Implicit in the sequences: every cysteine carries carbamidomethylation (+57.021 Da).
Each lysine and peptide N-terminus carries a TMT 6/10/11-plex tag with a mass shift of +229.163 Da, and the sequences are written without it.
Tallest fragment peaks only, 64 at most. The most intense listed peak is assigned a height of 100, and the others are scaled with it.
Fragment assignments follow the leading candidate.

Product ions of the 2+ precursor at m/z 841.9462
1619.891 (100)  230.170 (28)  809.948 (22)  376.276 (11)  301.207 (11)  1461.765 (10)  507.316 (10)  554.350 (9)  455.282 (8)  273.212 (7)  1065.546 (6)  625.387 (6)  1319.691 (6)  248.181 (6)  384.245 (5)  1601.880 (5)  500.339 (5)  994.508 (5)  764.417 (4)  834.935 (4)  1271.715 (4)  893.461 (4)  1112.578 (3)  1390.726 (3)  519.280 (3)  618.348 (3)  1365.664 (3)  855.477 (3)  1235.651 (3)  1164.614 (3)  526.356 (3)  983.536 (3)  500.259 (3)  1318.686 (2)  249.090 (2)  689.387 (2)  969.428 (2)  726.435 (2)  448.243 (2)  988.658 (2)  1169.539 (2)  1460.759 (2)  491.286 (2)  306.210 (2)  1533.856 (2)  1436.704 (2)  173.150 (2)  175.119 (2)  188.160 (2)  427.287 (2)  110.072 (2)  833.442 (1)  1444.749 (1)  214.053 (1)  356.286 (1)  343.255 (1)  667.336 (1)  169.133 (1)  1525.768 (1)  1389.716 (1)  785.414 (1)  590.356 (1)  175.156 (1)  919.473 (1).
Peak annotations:
* 230.17 = whole tag
* 273.21 = a1
* 301.21 = b1
* 376.28 = y1
* 384.25 = b2-CH4SO
* 448.24 = b2
* 455.28 = b3-CH4SO
* 491.29 = a3
* 507.32 = y2
* 519.28 = b3
* 554.35 = b4-CH4SO
* 590.36 = a4
* 618.35 = b4
* 625.39 = b5-CH4SO
* 689.39 = b5
* 726.44 = b6-CH4SO
* 764.42 = y4
* 809.95 = precursor-CH4SO(2+)
* 855.48 = b7-CH4SO
* 893.46 = y5
* 919.47 = b7
* 983.54 = b8-CH4SO
* 994.51 = y6
* 1065.55 = y7
* 1112.58 = b9-CH4SO
* 1164.61 = y8
* 1235.65 = y9
* 1318.69 = y10-CH4SO
* 1365.66 = y10-NH3
Call: AM(+15.99)AVATEQEMK, 99%
Elemental formula: C65[13C]8H125N15[15N]2O23S2
Bonds covered: 9 of 10
Source protein: Flotillin-like protein FloA (floA, Q99TS3)
Location: 254-264
Species: Staphylococcus aureus
Neutral mass: 1681.878 Da
Order taken from the database: Q8-E9

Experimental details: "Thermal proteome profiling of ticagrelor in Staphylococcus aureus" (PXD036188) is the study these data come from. Organism: Staphylococcus aureus. Conditions of this sample: tmt mix: ticagrelor doses and temperatures (2D thermal proteome profiling). The sample was digested using trypsin. Spectra were acquired on Q Exactive.